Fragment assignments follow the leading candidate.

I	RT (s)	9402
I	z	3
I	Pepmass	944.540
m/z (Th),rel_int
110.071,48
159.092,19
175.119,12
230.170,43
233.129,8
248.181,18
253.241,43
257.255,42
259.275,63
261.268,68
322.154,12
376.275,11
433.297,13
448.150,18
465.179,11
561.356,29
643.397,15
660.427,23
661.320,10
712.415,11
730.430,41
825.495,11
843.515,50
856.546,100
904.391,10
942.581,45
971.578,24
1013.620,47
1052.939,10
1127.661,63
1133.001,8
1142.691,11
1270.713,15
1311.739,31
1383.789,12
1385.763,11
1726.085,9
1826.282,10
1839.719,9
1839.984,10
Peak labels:
Imm-H	110.07
cleaved tag	230.17
y1	376.28
y2	433.30
y3	561.36
b4	643.40
y4	660.43
b5-H2O	712.42
b5	730.43
b6-H2O	825.50
b6	843.52
y6	856.55
b7	942.58
y7	971.58
b8	1013.62
b9	1127.66
y10	1270.71
b11	1311.74
Call: (tmt)-NVSLSLVANPSHLEAVDPVVQGK(tmt) (0.99)
Formula: C120[13C]8H213N31[15N]2O38; Calculated mass: 2830.5958 Da; Explained intensity: 59%; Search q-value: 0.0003; Species: Mytilus galloprovincialis; Observed mass: 2830.598 Da

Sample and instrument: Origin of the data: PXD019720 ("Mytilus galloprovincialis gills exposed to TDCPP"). The sample was sourced from Mytilus galloprovincialis. Recorded for this sample: run type: fraction series; material: gills; mixed conditions: control, solvent control (acetone) and TDCPP 10 µg/L at 7 and 28 days; extract: high pH reversed-phase peptide fraction; fraction: fraction 5. For digestion, trypsin was used. Instrument: LTQ Orbitrap Elite.